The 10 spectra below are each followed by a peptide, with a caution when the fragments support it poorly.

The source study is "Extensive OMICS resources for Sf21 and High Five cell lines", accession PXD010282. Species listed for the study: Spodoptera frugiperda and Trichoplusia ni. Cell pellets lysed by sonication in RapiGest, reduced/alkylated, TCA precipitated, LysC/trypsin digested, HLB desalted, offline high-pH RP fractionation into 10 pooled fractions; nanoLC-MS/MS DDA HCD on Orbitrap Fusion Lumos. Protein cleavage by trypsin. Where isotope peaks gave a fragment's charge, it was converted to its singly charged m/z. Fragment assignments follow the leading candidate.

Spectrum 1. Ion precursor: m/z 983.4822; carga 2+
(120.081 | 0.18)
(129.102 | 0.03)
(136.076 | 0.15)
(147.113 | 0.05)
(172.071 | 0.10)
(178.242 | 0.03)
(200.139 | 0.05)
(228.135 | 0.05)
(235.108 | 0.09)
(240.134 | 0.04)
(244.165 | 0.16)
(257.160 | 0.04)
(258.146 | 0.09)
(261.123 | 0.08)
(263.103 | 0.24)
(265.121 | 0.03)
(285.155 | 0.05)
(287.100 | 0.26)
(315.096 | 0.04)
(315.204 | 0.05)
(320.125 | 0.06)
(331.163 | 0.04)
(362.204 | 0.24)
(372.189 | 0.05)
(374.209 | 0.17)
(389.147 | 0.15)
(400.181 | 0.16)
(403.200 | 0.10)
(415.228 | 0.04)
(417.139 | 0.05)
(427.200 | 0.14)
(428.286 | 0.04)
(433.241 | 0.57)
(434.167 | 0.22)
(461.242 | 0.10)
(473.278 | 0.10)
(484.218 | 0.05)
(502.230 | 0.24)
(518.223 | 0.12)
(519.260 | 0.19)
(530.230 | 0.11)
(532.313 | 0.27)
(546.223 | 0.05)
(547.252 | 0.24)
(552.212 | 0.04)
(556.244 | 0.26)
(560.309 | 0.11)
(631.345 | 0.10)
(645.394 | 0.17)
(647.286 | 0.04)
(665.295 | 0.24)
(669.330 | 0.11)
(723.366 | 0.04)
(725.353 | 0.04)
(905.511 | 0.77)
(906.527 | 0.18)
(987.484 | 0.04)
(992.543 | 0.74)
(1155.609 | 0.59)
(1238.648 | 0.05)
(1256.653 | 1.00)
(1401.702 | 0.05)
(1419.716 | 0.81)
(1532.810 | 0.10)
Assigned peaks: 120.08 = imm(F); 129.10 = y1-H2O+; 136.08 = imm(Y); 147.11 = y1+; 172.07 = int GN; 200.14 = int NL-CO; 228.14 = int NL; 235.11 = a2+; 257.16 = y2-H2O+; 258.15 = y2-NH3+; 261.12 = int PY; 263.10 = b2+; 265.12 = int YT; 285.16 = int GNL; 287.10 = int N[Deamidated]GN; 320.13 = b3+; 362.20 = y3+; 374.21 = int PYL; 400.18 = int N[Deamidated]GNL; 415.23 = y4-H2O+; 417.14 = b4-NH3+; 433.24 = y4+; 434.17 = b4+; 461.24 = int SPYL; 473.28 = int PYLV; 519.26 = a5+; 530.23 = b5-NH3+; 532.31 = y5+; 547.25 = b5+; 631.35 = int PYLVAS; 645.39 = y6+; 905.51 = y8+; 992.54 = y9+; 1155.61 = y10+; 1238.65 = y11-H2O+; 1256.65 = y11+; 1401.70 = y12-H2O+; 1419.72 = y12+; 1532.81 = y13+
Putative peptide: FN[Deamidated]GNLYTYSPYLVASQK [near certain]
Calculated monoisotopic mass: 1964.9520 Da; Mass error: -1.1 ppm; Stretches of unproven order: F1-N2, P10-Y11, S15-Q16

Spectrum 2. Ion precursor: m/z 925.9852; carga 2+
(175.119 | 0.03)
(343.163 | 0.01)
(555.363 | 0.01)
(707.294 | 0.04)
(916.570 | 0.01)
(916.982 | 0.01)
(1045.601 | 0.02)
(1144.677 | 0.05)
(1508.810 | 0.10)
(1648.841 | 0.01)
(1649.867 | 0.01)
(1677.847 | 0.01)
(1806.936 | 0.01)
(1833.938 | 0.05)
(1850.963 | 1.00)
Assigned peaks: 175.12 = y1+; 343.16 = b3+; 555.36 = y5+; 707.29 = b6+; 916.57 = y8+; 916.98 = parent-H2O++; 1045.60 = y9+; 1144.68 = y10+; 1508.81 = y13+; 1850.96 = parent+
Putative peptide: LNDVQDVETLFPGLLR plus a sodium ion in place of a proton (+21.982 Da), site not determined [toss-up]

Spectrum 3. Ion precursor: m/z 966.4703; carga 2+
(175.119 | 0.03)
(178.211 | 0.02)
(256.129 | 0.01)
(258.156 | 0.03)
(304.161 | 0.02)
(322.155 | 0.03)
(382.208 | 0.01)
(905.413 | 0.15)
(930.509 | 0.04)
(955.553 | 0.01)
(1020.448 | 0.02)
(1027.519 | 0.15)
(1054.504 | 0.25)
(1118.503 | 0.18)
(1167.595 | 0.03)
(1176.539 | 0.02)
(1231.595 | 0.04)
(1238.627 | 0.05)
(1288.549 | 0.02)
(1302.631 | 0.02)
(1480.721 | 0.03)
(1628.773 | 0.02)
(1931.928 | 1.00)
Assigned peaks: 175.12 = y1+; 304.16 = y2+; 905.41 = y9+; 1020.45 = y10+; 1027.52 = b8+; 1176.54 = y11+; 1288.55 = y12-NH3+; 1628.77 = b15+; 1931.93 = parent+
Putative peptide: VLEWVERN[Deamidated]GGVAGMEER [very likely]
Calculated monoisotopic mass: 1930.9207 Da; Mass error: +2.8 ppm; Stretches of unproven order: V1-E6, G9-E15

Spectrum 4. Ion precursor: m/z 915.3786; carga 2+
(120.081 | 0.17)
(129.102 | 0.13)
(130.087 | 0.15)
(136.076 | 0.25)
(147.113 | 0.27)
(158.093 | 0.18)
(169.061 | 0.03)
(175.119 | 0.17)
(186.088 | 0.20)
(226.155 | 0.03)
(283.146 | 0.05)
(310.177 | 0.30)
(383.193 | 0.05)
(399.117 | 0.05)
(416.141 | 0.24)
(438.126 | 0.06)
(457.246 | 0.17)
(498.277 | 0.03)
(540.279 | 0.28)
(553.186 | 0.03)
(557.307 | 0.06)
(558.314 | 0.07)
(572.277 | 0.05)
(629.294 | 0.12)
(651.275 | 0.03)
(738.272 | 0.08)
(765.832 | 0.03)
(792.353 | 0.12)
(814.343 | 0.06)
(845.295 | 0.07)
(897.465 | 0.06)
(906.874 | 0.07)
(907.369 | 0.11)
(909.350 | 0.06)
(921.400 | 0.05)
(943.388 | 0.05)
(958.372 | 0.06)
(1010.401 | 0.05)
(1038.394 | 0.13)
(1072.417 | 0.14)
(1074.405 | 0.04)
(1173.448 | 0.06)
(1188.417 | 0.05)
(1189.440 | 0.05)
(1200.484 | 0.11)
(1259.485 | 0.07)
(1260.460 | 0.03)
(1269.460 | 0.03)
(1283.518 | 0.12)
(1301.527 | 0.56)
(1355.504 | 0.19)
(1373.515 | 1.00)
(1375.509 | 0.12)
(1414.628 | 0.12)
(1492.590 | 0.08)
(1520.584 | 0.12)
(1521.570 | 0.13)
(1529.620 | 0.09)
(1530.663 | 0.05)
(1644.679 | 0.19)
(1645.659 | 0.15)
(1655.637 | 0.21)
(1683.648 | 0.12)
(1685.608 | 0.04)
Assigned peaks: 120.08 = imm(F); 129.10 = y1-H2O+; 130.09 = y1-NH3+; 136.08 = imm(Y); 147.11 = y1+; 158.09 = a2+; 169.06 = b2-NH3+; 186.09 = b2+; 310.18 = y2+; 399.12 = b4-NH3+; 416.14 = b4+; 457.25 = y3+; 572.28 = y4+; 629.29 = y5+; 651.28 = y10++; 792.35 = y6+; 906.87 = parent-NH3++; 907.37 = parent-NH3++ isotope; 909.35 = b8+; 921.40 = y7+; 1010.40 = a9+; 1038.39 = b9+; 1072.42 = y8+; 1200.48 = y9+; 1283.52 = y10-H2O+; 1301.53 = y10+; 1355.50 = b12-H2O+; 1373.52 = b12+; 1414.63 = y11+; 1492.59 = a13+; 1520.58 = b13+; 1529.62 = y12+; 1644.68 = y13+; 1683.65 = b14+
Putative peptide: NADDITQEEYGDFYK with a sodium ion in place of a proton (+21.982 Da) (unlocalised) [very likely]

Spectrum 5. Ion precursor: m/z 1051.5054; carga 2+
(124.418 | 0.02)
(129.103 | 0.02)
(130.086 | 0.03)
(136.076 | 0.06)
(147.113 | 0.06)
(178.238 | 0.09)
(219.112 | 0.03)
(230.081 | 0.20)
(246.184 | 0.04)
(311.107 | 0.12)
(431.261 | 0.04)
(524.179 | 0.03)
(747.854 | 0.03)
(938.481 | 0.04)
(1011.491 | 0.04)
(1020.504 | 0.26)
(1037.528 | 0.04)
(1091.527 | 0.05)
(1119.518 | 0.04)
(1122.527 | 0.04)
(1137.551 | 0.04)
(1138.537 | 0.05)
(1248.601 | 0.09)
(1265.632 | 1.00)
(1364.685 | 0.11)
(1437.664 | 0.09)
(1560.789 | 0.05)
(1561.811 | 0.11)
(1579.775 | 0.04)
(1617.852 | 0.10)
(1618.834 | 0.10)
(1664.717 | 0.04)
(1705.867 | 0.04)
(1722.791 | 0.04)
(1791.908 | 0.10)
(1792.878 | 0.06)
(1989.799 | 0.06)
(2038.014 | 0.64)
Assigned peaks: 129.10 = y1-H2O+; 130.09 = y1-NH3+; 136.08 = imm(Y); 147.11 = y1+; 246.18 = y2+; 311.11 = b2+; 431.26 = y4+; 524.18 = b5-H2O+; 938.48 = y8+; 1020.50 = y9-NH3+; 1037.53 = y9+; 1248.60 = y11-NH3+; 1265.63 = y11+; 1364.69 = y12+; 1617.85 = y15+; 1791.91 = y17+
Putative peptide: YM[Oxidation]SSGPVVPMVWEGLNAVK with a sodium ion in place of a proton (+21.982 Da); the site is not settled [very likely]

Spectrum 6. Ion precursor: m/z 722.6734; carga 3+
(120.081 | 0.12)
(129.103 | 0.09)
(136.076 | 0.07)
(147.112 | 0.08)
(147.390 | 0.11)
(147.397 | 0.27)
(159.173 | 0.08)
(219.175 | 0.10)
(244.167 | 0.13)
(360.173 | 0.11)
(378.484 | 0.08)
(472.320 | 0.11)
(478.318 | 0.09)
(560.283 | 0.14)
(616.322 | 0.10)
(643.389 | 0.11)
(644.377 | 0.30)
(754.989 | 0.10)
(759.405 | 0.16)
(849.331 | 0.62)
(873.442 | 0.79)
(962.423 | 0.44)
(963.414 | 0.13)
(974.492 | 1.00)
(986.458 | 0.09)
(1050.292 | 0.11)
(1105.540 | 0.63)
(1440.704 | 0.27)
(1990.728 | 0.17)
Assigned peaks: 472.32 = y4+; 644.38 = y6+; 759.41 = y7+; 849.33 = b8+; 873.44 = y8+; 962.42 = b9+; 974.49 = y9+; 1105.54 = y10+
Putative peptide: MLM[Oxidation]DPMGGIVMTNDGN[Deamidated]AILR [long shot] / M[Oxidation]LMDPMGGIVMTNDGN[Deamidated]AILR [long shot] / MLMDPM[Oxidation]GGIVMTNDGN[Deamidated]AILR [long shot]
The doubt is over which residue is modified.

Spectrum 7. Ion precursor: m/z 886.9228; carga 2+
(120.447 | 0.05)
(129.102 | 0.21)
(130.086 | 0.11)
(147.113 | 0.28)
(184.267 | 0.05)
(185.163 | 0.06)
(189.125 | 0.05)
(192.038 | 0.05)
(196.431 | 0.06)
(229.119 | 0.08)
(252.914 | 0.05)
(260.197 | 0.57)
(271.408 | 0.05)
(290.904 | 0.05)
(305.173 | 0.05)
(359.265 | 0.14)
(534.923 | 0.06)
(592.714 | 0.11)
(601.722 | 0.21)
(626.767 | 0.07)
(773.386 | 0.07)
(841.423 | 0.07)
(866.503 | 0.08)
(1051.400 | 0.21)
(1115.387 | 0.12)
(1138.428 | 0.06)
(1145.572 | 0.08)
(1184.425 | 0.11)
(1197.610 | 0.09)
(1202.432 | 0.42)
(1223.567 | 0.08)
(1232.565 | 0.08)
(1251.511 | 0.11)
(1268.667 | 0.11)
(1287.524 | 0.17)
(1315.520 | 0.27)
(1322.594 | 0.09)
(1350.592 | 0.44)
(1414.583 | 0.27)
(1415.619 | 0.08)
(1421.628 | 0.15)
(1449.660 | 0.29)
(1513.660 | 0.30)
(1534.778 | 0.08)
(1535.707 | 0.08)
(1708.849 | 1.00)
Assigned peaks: 129.10 = y1-H2O+; 130.09 = y1-NH3+; 147.11 = y1+; 229.12 = b2+; 260.20 = y2+; 359.27 = y3+; 866.50 = y8+; 1051.40 = b10-CH4SO+; 1115.39 = b10+; 1138.43 = b11-CH4SO+; 1184.43 = b11-H2O+; 1197.61 = y11+; 1202.43 = b11+; 1251.51 = b12-CH4SO+; 1268.67 = y12+; 1287.52 = a12+; 1315.52 = b12+; 1350.59 = b13-CH4SO+; 1414.58 = b13+; 1449.66 = b14-CH4SO+; 1513.66 = b14+
Putative peptide: LDEM[Oxidation]AAEMADSIVVLK and a sodium ion in place of a proton (+21.982 Da), position not fixed by the fragments [very likely]

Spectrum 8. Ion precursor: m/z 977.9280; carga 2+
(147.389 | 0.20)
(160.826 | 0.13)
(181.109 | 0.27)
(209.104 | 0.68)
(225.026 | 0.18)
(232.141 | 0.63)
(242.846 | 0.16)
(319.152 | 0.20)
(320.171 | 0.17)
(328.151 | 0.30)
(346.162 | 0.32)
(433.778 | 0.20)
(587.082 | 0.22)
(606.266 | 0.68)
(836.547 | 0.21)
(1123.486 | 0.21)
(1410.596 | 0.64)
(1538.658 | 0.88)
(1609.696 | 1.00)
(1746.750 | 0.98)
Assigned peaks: 181.11 = a2+; 209.10 = b2+; 232.14 = y2+; 328.15 = b3-H2O+; 346.16 = b3+; 606.27 = y5+; 1123.49 = y10+; 1410.60 = y13+; 1538.66 = y14+; 1609.70 = y15+; 1746.75 = y16+
Putative peptide: AHHAQGETTMGLDMQN[Deamidated]GR [very likely]
Calculated monoisotopic mass: 1953.8421 Da; Mass error: -0.4 ppm; Stretches of unproven order: A1-H2, G6-T8, T9-D13, M14-N16, G17-R18

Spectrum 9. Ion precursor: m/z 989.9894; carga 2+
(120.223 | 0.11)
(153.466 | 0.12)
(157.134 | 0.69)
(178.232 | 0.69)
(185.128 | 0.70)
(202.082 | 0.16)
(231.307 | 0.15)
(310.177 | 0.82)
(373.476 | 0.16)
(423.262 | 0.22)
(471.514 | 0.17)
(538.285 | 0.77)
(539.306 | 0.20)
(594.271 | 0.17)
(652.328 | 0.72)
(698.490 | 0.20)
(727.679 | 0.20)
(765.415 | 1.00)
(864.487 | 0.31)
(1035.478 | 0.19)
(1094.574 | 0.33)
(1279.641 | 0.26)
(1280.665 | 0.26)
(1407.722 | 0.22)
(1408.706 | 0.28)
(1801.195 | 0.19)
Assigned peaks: 157.13 = a2+; 185.13 = b2+; 202.08 = int NS; 310.18 = y2+; 423.26 = y3+; 538.29 = y4+; 652.33 = y5+; 765.42 = y6+; 864.49 = y7+; 1094.57 = y9+; 1279.64 = y11+; 1407.72 = y13+
Putative peptide: ALADNSGANATEVINN[Deamidated]IYK [very likely] / ALADNSGANATEVIN[Deamidated]NIYK [long shot]
The doubt is over which residue is modified.
Calculated monoisotopic mass: 1977.9643 Da; Mass error: -0.1 ppm; Stretches of unproven order: A1-L2, A3-S6, G7-A8, N9-A10, T11-E12, Y18-K19

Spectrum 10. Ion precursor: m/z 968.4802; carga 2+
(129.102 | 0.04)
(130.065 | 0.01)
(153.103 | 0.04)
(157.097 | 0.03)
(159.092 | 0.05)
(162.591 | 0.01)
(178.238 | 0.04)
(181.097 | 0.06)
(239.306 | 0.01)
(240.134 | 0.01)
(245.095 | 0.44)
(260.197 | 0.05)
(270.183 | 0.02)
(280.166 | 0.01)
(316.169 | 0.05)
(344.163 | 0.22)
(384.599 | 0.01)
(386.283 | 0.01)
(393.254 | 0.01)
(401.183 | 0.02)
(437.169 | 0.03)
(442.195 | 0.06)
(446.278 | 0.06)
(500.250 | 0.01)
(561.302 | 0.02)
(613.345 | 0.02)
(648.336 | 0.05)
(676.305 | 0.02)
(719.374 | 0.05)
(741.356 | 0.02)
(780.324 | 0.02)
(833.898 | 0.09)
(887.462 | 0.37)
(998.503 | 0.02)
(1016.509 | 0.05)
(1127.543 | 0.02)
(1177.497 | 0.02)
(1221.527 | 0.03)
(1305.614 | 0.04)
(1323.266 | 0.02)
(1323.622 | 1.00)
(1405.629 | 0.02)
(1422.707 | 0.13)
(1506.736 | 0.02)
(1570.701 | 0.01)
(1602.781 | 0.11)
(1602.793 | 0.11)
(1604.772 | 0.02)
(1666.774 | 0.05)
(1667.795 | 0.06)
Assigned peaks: -
Putative peptide: no reliable match